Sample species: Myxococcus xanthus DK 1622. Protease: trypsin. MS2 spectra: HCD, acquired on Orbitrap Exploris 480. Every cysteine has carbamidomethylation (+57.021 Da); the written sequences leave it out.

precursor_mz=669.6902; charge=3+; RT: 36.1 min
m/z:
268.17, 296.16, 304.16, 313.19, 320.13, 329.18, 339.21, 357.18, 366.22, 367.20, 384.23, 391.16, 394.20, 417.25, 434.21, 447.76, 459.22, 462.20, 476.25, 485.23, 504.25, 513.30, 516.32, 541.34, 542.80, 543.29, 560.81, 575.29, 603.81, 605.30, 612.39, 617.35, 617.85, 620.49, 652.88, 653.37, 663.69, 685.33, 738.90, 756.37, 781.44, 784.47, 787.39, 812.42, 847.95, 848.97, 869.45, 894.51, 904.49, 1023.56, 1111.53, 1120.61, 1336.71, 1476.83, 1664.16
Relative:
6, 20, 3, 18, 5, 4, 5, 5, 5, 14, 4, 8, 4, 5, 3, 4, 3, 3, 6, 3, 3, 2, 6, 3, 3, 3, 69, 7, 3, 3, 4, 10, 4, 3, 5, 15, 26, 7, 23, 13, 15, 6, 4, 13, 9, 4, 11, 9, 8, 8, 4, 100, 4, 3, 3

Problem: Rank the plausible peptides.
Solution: QALAFGDALPELQHVLER (very high, 99%)

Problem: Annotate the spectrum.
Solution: 296.16 is b3-NH3+; 304.16 is y2+; 313.19 is b3+; 357.18 is GDAL internal; 366.22 is b4-H2O+; 367.20 is b4-NH3+; 384.23 is b4+; 391.16 is AFGD internal; 417.25 is y3+; 447.76 is y7++; 516.32 is y4+; 560.81 is y9++; 605.30 is PELQH internal; 617.35 is y10++; 652.88 is y11++; 653.37 is y5+; 663.69 is precursor-H2O+++; 685.33 is b7-H2O+; 738.90 is y13++; 756.37 is b8-H2O+; 781.44 is y6+; 812.42 is y14++; 847.95 is y15++; 869.45 is b9-H2O+; 894.51 is y7+; 904.49 is y16++; 1023.56 is y8+; 1120.61 is y9+; 1336.71 is b13-H2O+

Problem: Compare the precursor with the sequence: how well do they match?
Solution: Computed m/z 669.6935, giving -4.9 ppm error.

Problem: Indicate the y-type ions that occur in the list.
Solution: y2, y3, y4, y5, y6, y7, y8, y9, y10, y11, y13, y14, y15 and y16.

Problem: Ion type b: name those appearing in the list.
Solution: b3 and b4.